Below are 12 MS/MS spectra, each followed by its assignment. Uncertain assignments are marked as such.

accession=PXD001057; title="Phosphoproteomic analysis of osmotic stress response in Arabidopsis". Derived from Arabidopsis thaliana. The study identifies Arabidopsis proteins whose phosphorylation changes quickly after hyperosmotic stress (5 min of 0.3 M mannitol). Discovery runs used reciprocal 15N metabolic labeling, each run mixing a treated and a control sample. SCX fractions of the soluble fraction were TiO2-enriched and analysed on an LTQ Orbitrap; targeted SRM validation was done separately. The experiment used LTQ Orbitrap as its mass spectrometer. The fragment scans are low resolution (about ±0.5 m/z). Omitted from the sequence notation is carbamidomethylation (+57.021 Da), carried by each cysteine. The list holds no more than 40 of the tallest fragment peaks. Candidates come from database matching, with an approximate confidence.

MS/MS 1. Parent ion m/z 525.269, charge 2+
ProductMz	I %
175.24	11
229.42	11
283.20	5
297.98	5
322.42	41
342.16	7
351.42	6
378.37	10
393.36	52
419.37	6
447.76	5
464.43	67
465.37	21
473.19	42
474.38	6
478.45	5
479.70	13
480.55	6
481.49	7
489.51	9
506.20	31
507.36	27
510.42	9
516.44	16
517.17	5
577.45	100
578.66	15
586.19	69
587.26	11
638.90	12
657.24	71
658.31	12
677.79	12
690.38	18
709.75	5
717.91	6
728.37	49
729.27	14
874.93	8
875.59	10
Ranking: not identified

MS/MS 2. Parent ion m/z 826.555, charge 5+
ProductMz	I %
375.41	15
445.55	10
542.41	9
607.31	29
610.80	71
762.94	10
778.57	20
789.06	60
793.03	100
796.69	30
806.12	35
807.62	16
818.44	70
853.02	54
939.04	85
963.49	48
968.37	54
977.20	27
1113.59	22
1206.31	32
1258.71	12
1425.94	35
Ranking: no peptide assigned

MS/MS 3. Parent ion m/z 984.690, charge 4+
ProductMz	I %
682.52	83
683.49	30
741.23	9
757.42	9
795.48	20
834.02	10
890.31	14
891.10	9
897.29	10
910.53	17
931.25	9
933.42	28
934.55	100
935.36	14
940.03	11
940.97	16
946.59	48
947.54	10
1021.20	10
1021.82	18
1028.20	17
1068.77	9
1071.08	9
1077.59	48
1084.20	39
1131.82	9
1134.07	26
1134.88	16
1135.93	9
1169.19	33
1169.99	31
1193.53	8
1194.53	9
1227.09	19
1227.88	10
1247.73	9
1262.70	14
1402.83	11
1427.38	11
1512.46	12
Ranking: no confident match

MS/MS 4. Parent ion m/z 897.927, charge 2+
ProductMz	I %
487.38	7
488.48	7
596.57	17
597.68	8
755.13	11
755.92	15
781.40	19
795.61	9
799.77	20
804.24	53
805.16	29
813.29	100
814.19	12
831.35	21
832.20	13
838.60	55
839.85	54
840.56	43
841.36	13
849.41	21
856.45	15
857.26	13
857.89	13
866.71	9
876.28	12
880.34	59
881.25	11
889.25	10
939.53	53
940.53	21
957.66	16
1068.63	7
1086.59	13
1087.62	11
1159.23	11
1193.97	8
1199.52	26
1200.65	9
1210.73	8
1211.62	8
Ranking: unassigned

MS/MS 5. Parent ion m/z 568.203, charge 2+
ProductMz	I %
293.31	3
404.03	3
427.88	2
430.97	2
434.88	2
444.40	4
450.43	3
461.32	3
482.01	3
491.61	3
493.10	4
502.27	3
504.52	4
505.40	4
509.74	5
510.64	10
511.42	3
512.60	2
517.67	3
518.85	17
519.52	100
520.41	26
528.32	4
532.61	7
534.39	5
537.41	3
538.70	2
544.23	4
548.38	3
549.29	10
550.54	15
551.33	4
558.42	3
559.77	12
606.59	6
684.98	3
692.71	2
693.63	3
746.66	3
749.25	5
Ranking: no peptide assigned

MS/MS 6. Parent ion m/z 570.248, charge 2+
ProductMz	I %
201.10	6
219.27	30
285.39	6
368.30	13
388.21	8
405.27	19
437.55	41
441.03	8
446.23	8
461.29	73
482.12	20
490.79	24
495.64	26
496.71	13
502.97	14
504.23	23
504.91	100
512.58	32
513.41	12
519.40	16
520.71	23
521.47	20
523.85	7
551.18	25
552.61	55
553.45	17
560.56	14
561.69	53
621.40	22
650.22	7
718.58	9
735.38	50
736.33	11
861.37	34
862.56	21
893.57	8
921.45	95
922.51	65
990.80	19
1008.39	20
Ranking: unassigned

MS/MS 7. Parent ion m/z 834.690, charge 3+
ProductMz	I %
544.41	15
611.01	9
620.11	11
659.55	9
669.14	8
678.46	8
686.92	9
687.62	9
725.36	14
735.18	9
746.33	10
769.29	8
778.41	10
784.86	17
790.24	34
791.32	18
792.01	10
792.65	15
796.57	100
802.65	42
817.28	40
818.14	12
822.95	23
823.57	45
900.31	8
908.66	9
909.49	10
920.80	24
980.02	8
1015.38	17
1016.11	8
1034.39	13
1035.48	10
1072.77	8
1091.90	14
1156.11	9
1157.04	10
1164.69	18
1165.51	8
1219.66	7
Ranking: unidentified

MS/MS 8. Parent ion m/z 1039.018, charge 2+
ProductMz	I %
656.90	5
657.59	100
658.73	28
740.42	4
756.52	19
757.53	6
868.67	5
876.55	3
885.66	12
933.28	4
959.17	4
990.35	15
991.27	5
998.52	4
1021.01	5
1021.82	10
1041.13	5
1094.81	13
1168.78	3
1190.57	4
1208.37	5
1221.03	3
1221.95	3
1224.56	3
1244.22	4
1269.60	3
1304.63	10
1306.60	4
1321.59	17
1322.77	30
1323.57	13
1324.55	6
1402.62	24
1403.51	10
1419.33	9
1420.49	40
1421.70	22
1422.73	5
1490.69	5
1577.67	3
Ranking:
1. IVEASSGN(+0.98)GS(+79.97)PQLVPLNSVK, probable
Peak assignments: y(6) (657.59) | b(14) (1420.49) | b(14)-H3PO4 (1322.77) | y(6) M+1 (658.73) | b(14)-H2O (1402.62) | y(7) (756.52) | b(13) (1321.59) | p-H3PO4²⁺ (990.35) | b(14)-H3PO4 M+1 (1323.57) | y(10) (1094.81) | b(14)-H2O M+1 (1403.51) | b(13)-NH3 (1304.63) | y(7) M+1 (757.53) | b(12) (1208.37) | y(14) (1490.69) | y(17)²⁺ (868.67) | b(12)-H2O (1190.57) | y(15)-H3PO4²⁺ (740.42) | y(15) (1577.67)

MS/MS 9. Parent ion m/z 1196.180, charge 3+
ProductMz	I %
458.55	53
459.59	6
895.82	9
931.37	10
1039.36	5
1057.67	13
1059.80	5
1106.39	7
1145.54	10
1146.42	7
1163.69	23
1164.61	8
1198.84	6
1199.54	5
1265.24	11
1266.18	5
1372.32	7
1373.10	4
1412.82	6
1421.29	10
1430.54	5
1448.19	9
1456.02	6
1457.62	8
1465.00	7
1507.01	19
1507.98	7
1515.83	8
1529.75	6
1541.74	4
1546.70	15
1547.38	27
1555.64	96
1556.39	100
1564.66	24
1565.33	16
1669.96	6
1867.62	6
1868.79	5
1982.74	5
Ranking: no peptide assigned

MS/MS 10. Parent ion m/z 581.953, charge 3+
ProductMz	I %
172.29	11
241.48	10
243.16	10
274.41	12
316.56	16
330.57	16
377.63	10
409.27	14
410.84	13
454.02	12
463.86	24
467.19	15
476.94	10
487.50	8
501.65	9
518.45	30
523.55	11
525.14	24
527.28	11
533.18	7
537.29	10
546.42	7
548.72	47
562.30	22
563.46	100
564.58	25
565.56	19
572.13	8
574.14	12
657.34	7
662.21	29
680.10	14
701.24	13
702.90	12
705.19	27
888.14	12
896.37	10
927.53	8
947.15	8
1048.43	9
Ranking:
1. RCFVDPICVLGYDK as its M+2 isotope, probable
Peak assignments: b(8)²⁺ (525.14) | b(3) or y(4)-H2O (463.86) | b(7) (888.14) | b(9)²⁺ (574.14) | y(9)-H2O²⁺ (523.55) | y(4)²⁺ (241.48) | b(8) (1048.43) | y(9)²⁺ (533.18)

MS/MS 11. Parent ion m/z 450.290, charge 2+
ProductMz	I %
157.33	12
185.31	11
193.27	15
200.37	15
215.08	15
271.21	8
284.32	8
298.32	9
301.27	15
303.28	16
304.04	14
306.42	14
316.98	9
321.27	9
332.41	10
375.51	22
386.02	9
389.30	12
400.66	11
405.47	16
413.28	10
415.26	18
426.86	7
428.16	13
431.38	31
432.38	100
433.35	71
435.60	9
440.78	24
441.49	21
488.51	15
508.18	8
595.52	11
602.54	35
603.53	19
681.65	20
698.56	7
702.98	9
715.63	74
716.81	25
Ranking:
1. LAIAVQ(+0.98)KR, uncertain
2. AILNLSLR, outside chance
Peak assignments, taking the likeliest candidate: y(3) (432.38) | y(6) (715.63) | y(5) (602.54) | y(6) M+1 (716.81) | p-H2O²⁺ (441.49) | y(3)-NH3 (415.26) | y(2) (303.28) | a(2) or y(1)-H2O (157.33) | b(2) (185.31) | b(3) (298.32) | y(6)-NH3 (698.56)

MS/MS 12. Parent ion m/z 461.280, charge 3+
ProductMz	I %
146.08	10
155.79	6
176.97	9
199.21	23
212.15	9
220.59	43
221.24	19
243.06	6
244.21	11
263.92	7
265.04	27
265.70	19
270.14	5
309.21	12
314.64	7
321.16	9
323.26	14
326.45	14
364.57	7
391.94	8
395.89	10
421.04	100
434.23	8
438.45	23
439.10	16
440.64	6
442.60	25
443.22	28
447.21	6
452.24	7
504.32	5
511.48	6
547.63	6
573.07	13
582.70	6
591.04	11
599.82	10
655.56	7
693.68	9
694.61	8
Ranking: no confident match